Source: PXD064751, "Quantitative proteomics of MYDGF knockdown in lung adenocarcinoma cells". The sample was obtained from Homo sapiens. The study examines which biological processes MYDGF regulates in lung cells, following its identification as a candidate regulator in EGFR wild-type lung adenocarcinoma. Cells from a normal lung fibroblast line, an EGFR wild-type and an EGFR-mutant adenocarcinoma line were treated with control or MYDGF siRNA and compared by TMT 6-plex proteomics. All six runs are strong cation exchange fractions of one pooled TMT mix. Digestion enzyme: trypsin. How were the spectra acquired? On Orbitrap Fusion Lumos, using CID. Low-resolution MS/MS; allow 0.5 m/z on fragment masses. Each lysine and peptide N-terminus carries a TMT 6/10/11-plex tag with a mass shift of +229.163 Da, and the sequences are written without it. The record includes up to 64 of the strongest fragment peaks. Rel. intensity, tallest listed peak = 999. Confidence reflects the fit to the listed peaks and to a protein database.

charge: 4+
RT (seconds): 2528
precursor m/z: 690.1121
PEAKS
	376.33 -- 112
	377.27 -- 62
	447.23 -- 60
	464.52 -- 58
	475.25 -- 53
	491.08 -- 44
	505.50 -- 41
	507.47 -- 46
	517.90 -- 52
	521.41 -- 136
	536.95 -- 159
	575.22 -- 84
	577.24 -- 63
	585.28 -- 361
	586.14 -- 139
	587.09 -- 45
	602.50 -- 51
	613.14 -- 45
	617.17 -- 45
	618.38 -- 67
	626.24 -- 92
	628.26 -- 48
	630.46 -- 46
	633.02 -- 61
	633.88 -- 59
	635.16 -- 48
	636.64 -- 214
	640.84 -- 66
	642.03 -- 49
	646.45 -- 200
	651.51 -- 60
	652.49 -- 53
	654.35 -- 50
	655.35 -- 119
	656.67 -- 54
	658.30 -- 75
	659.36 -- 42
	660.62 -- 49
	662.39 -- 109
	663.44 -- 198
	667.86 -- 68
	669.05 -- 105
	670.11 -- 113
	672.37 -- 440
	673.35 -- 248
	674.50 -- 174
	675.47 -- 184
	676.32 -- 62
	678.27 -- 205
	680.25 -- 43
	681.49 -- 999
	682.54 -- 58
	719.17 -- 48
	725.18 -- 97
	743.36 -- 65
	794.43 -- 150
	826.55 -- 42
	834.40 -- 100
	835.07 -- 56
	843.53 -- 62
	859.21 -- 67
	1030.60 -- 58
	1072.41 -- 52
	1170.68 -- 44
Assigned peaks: 585.28 -> y5+, 1072.41 -> y9+, 536.95 -> y9++, 636.64 -> y11++, 521.41 -> b7++, 1170.68 -> b8+, 1030.60 -> b15++, 681.49 -> y6-NH3+, 834.40 -> b12-H2O++, 672.37 -> a4+, 586.14 -> y5+ isotope, 682.54 -> y6-NH3+ isotope
Candidate: M(ox)PIINNLEWETVPNYLPPDTR [fairly confident]
Chemical formula: C122[13C]4H194N29[15N]O37S
Monoisotopic mass: 2756.4046 Da
Explained intensity: 40%
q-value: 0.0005